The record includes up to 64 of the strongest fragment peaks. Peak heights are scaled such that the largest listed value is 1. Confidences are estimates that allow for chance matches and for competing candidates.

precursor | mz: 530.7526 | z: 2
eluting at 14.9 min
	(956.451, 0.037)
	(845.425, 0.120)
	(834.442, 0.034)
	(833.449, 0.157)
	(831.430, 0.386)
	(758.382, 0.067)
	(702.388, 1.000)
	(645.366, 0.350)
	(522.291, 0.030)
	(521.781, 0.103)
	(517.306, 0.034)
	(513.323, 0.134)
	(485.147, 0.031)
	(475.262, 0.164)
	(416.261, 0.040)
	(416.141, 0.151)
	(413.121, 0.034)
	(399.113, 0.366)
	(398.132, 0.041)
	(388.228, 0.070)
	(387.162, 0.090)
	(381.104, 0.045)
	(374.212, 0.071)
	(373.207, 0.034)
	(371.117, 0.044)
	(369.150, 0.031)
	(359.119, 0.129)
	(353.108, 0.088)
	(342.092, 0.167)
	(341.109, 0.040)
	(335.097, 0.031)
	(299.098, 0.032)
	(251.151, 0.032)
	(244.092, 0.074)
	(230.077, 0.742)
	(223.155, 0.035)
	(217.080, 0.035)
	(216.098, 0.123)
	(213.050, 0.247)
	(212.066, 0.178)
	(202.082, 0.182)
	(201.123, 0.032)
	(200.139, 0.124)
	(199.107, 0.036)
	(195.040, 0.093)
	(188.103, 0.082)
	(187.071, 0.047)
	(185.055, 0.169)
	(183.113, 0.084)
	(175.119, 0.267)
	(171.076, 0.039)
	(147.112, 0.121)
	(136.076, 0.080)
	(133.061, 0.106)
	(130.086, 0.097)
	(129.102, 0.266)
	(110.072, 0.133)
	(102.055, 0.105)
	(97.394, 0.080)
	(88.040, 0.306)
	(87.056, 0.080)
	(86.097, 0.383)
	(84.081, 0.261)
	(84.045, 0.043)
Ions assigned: 84.045: imm E-H2O, 86.097: imm L/I, 87.056: imm N, 88.040: a1, 102.055: imm E, 175.119: y1, 187.071: int(EG), 202.082: a2, 212.066: b2-H2O, 213.050: b2-NH3, 216.098: int(NE-CO), 230.077: b2, 244.092: int(NE), 341.109: b3-H2O, 342.092: b3-NH3, 359.119: b3, 388.228: y3, 398.132: b4-H2O, 399.113: b4-NH3, 416.141: b4, 475.262: y4, 645.366: y6, 702.388: y7, 831.430: y8
Shortlist: {"DNEGLGSNVR": "almost certain, 99%"}
Chemical formula: C41H69N15O18
Protein match: dolichyl-diphosphooligosaccharide--protein glycotransferase (NEZAVI_LOCUS9864, A0A9P0MS63)
Residues: 468-477
Species: Nezara viridula
Precursor neutral mass: 1059.491 Da

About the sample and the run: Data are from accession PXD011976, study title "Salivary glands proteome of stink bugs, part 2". The sample was taken from Nezara viridula. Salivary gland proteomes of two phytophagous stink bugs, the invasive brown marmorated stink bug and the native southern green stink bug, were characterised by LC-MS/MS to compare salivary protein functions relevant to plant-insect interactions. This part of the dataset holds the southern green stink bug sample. Recorded for this sample: material: salivary glands; sex and stage: mature female; extract: soluble protein extract, trypsin digest. Enzymatic digestion was performed using trypsin. Tandem mass spectra were obtained on Q Exactive Plus.